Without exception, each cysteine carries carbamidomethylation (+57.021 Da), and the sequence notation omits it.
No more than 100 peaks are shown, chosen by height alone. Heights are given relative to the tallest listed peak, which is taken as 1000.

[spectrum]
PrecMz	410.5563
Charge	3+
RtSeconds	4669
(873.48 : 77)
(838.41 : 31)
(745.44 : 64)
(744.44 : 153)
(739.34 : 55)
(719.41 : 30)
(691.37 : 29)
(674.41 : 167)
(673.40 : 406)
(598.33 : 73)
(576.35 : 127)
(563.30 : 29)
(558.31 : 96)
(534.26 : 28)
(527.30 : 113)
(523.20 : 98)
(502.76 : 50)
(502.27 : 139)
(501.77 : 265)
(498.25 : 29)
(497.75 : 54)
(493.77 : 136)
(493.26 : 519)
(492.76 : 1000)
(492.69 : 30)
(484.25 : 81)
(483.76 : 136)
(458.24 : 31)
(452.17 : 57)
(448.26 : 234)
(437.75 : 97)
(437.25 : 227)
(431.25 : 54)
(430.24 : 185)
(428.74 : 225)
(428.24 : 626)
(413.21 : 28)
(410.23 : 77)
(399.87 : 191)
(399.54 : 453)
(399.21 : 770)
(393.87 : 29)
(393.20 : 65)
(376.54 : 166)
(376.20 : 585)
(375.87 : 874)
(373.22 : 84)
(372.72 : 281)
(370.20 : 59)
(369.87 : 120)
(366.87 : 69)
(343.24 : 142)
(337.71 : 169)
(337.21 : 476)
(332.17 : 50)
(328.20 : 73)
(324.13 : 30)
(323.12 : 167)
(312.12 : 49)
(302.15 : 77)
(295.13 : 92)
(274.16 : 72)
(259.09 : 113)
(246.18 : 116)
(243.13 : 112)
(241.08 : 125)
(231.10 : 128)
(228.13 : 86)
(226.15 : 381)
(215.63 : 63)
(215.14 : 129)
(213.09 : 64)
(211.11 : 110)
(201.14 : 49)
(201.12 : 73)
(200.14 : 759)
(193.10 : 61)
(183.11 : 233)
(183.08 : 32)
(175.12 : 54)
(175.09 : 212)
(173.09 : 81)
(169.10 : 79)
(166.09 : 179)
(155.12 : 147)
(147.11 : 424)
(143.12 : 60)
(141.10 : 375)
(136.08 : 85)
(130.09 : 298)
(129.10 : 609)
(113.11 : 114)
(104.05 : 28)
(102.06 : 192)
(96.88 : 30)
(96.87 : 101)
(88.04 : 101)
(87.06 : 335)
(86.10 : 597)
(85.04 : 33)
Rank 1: IENEAERQLK
Est. probability: 0.90
Molecular formula: C51H88N16O19; Error: +4.8 ppm; Measured neutral mass: 1228.647 Da; Residues the ladder does not order: I1-E2, E6-L9
Ion assignments: y1 +K at 147.11; y5 at 673.40; y5++ at 337.21; y6 +A at 744.44; y6++ at 372.72; y7 +E at 873.48; y7++ at 437.25; b2 +IE at 243.13; y1-H2O at 129.10; y1-NH3 at 130.09; y5-H2O++ at 328.20; y7-H2O++ at 428.24; a2 at 215.14; internal-ERQL at 527.30; L/I immonium at 86.10; N immonium at 87.06; E immonium at 102.06; y5++ isotope at 337.71; y6++ isotope at 373.22; y7-H2O++ isotope at 428.74; y7++ isotope at 437.75; y5 isotope at 674.41; y6 isotope at 745.44

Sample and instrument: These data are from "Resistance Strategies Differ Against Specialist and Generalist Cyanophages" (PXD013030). Sample conditions: organism: Synechococcus; treatment: cyanophage infection. Enzyme used for proteolysis: trypsin. Instrument: Q Exactive (fragmentation by HCD).